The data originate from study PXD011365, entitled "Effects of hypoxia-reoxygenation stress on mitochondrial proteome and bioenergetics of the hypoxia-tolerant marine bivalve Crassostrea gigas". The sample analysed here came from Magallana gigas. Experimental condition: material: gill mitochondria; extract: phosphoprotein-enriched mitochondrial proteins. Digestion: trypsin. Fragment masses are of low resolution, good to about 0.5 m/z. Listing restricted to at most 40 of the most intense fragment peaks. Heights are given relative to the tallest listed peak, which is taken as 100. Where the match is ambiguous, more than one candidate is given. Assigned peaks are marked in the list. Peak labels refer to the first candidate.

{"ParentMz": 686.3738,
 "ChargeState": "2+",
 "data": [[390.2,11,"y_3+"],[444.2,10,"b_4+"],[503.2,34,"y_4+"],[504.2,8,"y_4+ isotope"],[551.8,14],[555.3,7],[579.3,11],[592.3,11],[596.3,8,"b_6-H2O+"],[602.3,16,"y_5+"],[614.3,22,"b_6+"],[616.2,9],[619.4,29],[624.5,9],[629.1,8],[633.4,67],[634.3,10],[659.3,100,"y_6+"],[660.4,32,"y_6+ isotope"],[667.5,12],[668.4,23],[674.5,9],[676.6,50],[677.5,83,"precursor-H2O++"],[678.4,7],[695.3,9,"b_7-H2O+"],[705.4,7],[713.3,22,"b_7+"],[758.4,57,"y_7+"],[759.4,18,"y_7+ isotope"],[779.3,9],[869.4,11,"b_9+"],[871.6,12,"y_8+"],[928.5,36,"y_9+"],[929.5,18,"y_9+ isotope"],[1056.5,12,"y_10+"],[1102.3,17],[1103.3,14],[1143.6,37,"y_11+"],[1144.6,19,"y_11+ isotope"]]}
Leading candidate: PMSQGLVGVLQSR
Match confidence: 99%
Modifications: none
Elemental formula: C58H102N18O18S
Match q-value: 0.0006
Stretches of unproven order: P1-M2, Q11-R13